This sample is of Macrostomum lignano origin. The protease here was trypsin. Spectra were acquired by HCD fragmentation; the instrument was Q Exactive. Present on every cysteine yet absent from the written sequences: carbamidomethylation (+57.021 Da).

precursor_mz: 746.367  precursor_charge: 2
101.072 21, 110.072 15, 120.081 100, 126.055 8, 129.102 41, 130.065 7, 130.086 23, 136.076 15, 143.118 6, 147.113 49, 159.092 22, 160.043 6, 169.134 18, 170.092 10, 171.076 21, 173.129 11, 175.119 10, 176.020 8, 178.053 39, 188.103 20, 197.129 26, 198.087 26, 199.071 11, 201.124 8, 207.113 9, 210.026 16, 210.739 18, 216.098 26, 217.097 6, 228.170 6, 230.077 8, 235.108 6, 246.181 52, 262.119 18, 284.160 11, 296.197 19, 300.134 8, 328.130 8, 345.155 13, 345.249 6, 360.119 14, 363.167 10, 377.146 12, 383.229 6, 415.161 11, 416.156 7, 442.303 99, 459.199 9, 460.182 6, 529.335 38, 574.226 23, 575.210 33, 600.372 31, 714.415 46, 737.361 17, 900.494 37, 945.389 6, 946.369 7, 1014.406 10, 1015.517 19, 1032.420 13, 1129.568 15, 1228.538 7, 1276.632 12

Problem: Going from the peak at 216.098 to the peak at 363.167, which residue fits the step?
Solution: The two peaks differ by 147.069; this matches phenylalanine (F), residue mass 147.068.

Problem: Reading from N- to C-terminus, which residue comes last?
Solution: K, lysine.

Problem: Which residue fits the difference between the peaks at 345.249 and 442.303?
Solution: Gap: 97.054 | Match: proline (P) | Residue mass: 97.053

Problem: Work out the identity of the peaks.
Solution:
y1 147.11
y2 246.18
y3 345.25
y4 442.30
y5 529.34
y6 600.37
y7 714.42
y8 900.49
y9 1015.52
y10 1129.57
y11 1276.63
b2 216.10
b3 363.17
y1-H2O 129.10
y1-NH3 130.09
y2-H2O 228.17
b2-H2O 198.09
b2-NH3 199.07
b3-H2O 345.16
b4-H2O 459.20
b4-NH3 460.18
b5-H2O 574.23
b5-NH3 575.21
b8-H2O 945.39
b8-NH3 946.37
b9-H2O 1032.42
b11-H2O 1228.54
a1 101.07
a2 188.10
precursor-H2O 2+ 737.36
int PV-CO 169.13
int PV 197.13
int SF-CO 207.11
int SF-H2O 217.10
int ND 230.08
int SF 235.11
int FN 262.12
int SPV 284.16
int PVV 296.20
int FND 377.15
int SPVV 383.23
int NDW 416.16
imm. F 120.08
imm. W 159.09

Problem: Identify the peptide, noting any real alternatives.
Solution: QSFNDWNASPVVK (prob. 99%)

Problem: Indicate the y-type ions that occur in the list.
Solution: y1, y2, y3, y4, y5, y6, y7, y8, y9, y10 and y11.